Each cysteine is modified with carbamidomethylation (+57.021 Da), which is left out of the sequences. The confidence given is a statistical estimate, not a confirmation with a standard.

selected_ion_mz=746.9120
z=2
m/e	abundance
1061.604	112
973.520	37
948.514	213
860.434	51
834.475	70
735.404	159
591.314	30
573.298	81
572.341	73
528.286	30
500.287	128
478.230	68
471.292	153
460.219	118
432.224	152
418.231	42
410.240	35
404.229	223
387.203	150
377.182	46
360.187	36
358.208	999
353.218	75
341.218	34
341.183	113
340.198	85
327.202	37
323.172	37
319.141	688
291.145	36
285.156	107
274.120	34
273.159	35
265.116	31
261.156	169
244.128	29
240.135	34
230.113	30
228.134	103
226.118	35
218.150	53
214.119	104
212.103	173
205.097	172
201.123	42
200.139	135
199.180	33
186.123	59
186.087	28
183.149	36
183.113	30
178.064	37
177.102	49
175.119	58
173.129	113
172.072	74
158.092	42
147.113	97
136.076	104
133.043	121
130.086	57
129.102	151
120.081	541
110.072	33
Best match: FGNLINVYTLPNK
Confidence: near certain
Theoretical neutral mass: 1491.8086 Da | Precursor mass error: +0.6 ppm | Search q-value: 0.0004
Assigned peaks: {"imm(F)": 120.081, "y1-H2O": 129.102, "y1-NH3": 130.086, "imm(Y)": 136.076, "y1": 147.113, "int GN": 172.072, "a2": 177.102, "int NV-CO": 186.123, "int NL-CO": 200.139, "b2": 205.097, "int PN": 212.103, "int NV": 214.119, "int NL": 228.134, "y2-NH3": 244.128, "y2": 261.156, "int YT": 265.116, "int GNL": 285.156, "a3": 291.145, "b3": 319.141, "int INV": 327.202, "y3-H2O": 340.198, "y3-NH3": 341.183, "int NLI": 341.218, "y3": 358.208, "int NVY": 377.182, "a4": 404.229, "b4": 432.224, "y4": 471.292, "int NVYT": 478.230, "b5-NH3": 528.286, "y5": 572.341, "y6": 735.404, "y7": 834.475, "y8": 948.514, "y9": 1061.604}

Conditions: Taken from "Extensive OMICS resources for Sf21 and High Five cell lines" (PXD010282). Organisms in this study: Spodoptera frugiperda and Trichoplusia ni. Experimental condition: strain: Sf21; material: cells; extract: tryptic peptides, high pH reversed-phase prefractionated; method: MaxQuant Andromeda peak list, HCD FTMS. Proteins were digested with trypsin. The software merged each recognised isotope cluster into one peak at charge 1.